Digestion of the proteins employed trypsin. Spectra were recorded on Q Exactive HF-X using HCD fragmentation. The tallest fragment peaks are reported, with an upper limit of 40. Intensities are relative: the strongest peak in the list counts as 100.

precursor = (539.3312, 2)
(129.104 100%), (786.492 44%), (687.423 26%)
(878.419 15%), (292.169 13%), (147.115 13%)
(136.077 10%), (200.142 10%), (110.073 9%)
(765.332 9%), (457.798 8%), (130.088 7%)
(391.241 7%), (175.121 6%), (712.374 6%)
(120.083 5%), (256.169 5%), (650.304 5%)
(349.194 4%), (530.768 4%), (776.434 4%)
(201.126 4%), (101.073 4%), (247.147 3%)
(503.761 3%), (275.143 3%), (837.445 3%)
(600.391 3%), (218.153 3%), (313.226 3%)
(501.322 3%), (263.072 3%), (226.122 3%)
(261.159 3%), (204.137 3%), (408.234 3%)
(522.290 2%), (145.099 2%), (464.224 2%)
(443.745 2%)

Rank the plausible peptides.
YKVSVNLVR
Confidence: 0.99
Other possibilities: none

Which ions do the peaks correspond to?
175.121 y1, 501.322 y4, 600.391 y5, 687.423 y6, 786.492 y7, 457.798 y8++, 292.169 b2, 391.241 b3, 275.143 b2-NH3, 136.077 imm(Y)
Apparently also in the isolation window: AKIDWDMAK, charge 2, m/z 539.28; its peaks: 147.115 y1, 200.142 b2, 218.153 y2, 313.226 b3, 349.194 y3, 464.224 y4, 650.304 y5, 765.332 y6, 878.419 y7